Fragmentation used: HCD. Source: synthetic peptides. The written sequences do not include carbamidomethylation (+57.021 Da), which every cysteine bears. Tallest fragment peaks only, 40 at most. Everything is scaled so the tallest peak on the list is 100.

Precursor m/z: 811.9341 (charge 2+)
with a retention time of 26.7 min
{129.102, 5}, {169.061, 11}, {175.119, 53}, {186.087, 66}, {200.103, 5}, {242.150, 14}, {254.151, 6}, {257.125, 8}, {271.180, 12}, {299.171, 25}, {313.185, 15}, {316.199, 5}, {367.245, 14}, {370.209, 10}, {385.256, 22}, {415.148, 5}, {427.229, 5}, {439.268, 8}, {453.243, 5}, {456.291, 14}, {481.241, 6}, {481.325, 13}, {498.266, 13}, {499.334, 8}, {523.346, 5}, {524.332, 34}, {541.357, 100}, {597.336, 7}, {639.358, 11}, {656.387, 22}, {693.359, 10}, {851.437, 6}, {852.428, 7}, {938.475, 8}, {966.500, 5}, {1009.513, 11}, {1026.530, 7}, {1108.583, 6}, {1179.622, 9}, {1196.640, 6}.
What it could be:
1. GQIQAVASPDDPIRR (firm)
Molecular formula: C68H115N23O23
Explained intensity: 81%
Backbone bonds with an ion: 8 of 14
Precursor neutral mass: 1621.854 Da
Stretches of unproven order: G1-Q2, A7-D10, P12-R14
Annotated peaks: b2-NH3 at 169.061, y1 at 175.119, b2 at 186.087, QA internal at 200.103, QI internal at 242.150, a3 at 271.180, b3 at 299.171, IQA internal at 313.185, PIR internal at 367.245, QIQ internal at 370.209, SPDD internal at 415.148, b4 at 427.229, b5-NH3 at 481.241, b5 at 498.266, y4-H2O at 523.346, y4-NH3 at 524.332, y4 at 541.357, b6 at 597.336, y5-NH3 at 639.358, y5 at 656.387, y7-NH3 at 851.437, y8-NH3 at 938.475, y9-NH3 at 1009.513, y9 at 1026.530, y10-NH3 at 1108.583, y11-NH3 at 1179.622, y11 at 1196.640